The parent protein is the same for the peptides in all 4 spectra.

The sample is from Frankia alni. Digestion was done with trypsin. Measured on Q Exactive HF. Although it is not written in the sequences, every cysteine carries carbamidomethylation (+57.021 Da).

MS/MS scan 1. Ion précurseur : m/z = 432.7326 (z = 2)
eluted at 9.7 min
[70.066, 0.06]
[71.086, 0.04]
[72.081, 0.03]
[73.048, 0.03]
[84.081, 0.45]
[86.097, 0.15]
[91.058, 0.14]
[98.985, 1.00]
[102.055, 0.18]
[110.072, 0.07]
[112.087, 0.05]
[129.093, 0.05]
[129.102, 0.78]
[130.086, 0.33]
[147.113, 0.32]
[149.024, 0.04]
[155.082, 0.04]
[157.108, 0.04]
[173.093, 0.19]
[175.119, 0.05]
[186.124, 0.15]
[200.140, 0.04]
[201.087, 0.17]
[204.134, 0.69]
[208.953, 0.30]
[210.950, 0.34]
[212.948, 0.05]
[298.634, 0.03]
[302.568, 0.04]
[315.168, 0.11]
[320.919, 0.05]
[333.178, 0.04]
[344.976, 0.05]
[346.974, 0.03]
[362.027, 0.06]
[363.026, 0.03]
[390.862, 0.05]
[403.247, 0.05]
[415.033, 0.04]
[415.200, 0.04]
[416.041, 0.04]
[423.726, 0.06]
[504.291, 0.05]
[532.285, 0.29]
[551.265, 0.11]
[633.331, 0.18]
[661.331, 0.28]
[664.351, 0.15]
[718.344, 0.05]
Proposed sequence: RVFEEGK, probability 0.90
Assignments: {"immonium V": 72.081, "immonium K-NH3": 84.081, "immonium E": 102.055, "immonium R-NH3": 112.087, "y1-H2O": 129.102, "y1-NH3": 130.086, "y1": 147.113, "y2-H2O": 186.124, "y2": 204.134, "y3-H2O": 315.168, "y3": 333.178, "b3": 403.247, "precursor-H2O²⁺": 423.726, "a4": 504.291, "b4": 532.285, "b5": 661.331, "b6": 718.344}

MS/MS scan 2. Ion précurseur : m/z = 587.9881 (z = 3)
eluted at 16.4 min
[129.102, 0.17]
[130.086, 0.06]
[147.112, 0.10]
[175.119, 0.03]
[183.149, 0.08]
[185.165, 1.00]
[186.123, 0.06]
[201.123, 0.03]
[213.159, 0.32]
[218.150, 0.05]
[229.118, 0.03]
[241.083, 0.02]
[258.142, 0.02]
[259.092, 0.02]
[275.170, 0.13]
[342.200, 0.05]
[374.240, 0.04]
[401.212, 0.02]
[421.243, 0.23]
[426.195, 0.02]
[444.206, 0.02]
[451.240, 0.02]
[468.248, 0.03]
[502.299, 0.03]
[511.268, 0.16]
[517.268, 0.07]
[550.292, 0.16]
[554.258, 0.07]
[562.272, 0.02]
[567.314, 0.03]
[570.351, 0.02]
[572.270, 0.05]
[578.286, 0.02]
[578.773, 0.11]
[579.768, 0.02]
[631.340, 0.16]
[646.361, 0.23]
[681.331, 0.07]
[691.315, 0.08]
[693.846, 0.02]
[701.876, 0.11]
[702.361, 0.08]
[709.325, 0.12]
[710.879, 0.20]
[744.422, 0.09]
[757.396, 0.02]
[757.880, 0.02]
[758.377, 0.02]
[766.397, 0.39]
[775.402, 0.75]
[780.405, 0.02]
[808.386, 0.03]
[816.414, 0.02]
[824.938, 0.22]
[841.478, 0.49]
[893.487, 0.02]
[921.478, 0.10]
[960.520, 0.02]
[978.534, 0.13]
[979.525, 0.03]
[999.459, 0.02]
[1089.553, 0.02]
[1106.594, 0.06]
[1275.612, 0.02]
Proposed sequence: LVEEGKQHPIEQVGAK, probability 0.99
Assignments: {"y1-H2O": 129.102, "y1-NH3": 130.086, "y1": 147.112, "a2": 185.165, "int(GK)": 186.123, "y2-NH3": 201.123, "b2": 213.159, "y2": 218.150, "int(VE)": 229.118, "int(EE-H2O)": 241.083, "y3-NH3": 258.142, "int(EE)": 259.092, "y3": 275.170, "b3": 342.200, "y4": 374.240, "y8²⁺": 421.243, "int(EEGK)": 444.206, "int(GKQH)": 451.240, "int(PIEQ)": 468.248, "y5": 502.299, "y14³⁺": 517.268, "y15³⁺": 550.292, "int(PIEQV)": 567.314, "y6": 631.340, "y12²⁺": 646.361, "y13-H2O²⁺": 701.876, "y13-NH3²⁺": 702.361, "y13²⁺": 710.879, "y7": 744.422, "y14²⁺": 775.402, "y15-NH3²⁺": 816.414, "y15²⁺": 824.938, "y8": 841.478, "a8": 893.487, "b8": 921.478, "y9-H2O": 960.520, "y9": 978.534, "y10": 1106.594}

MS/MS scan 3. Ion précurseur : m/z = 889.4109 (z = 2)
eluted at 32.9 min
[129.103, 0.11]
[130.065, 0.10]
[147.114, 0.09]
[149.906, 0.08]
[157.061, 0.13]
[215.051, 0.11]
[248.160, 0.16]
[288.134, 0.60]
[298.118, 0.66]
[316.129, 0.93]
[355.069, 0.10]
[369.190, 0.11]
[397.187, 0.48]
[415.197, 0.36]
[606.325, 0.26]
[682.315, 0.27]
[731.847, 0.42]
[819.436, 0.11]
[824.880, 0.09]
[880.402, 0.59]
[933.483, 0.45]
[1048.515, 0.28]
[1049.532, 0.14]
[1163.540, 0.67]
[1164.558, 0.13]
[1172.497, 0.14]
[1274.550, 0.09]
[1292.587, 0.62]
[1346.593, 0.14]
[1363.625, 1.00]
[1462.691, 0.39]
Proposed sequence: EWVAEDDNGRPNFTK, probability 0.99
Assignments: {"y1-H2O": 129.103, "y1": 147.114, "y2": 248.160, "a2": 288.134, "b2-H2O": 298.118, "b2": 316.129, "b3-H2O": 397.187, "b3": 415.197, "y5": 606.325, "y12²⁺": 682.315, "y13²⁺": 731.847, "precursor-H2O²⁺": 880.402, "y8": 933.483, "y9": 1048.515, "y10": 1163.540, "b10": 1172.497, "y11": 1292.587, "y12-NH3": 1346.593, "y12": 1363.625, "y13": 1462.691}

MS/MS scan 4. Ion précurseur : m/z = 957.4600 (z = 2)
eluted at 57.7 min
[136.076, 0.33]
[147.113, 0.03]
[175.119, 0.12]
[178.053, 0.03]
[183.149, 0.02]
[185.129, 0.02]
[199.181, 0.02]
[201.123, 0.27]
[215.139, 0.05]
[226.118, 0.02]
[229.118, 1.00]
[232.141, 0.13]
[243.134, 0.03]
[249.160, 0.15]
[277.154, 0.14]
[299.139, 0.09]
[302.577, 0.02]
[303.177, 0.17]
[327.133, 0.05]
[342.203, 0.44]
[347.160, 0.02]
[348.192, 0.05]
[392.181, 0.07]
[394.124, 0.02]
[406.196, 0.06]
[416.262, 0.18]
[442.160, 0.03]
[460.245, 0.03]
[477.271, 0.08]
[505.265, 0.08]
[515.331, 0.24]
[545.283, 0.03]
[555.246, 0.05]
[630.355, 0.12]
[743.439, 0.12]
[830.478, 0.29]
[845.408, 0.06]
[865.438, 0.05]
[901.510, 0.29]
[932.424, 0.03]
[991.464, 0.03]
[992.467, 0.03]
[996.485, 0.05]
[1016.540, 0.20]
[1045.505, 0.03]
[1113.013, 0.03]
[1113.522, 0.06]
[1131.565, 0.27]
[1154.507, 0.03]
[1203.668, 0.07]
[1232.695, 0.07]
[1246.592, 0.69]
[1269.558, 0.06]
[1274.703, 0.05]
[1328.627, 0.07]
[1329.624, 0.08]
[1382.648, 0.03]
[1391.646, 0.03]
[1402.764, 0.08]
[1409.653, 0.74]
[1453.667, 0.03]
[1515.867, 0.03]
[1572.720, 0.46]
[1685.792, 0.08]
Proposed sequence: VEIYYDDDASLDVLAGR, probability 0.99
Assignments: {"immonium Y": 136.076, "y1": 175.119, "int(LA)": 185.129, "a2": 201.123, "int(EI-CO)": 215.139, "b2": 229.118, "y2": 232.141, "int(EI)": 243.134, "int(IY-CO)": 249.160, "int(IY)": 277.154, "int(YY-CO)": 299.139, "y3": 303.177, "int(YY)": 327.133, "b3": 342.203, "int(YDD)": 394.124, "int(EIY)": 406.196, "y4": 416.262, "int(YYD)": 442.160, "a4": 477.271, "b4": 505.265, "y5": 515.331, "int(IYYD)": 555.246, "y6": 630.355, "y7": 743.439, "y8": 830.478, "y9": 901.510, "y10": 1016.540, "y11": 1131.565, "y12": 1246.592, "y13-H2O": 1391.646, "y13": 1409.653, "y14": 1572.720, "y15": 1685.792}

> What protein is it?
Ketol-acid reductoisomerase (NADP(+)) (ilvC, Q0RDI8).

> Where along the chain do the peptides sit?
VEIYYDDDASLDVLAGR (2-18), RVFEEGK (139-145), EWVAEDDNGRPNFTK (290-304), LVEEGKQHPIEQVGAK (305-320).

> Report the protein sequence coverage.
55 of its 330 residues (17%).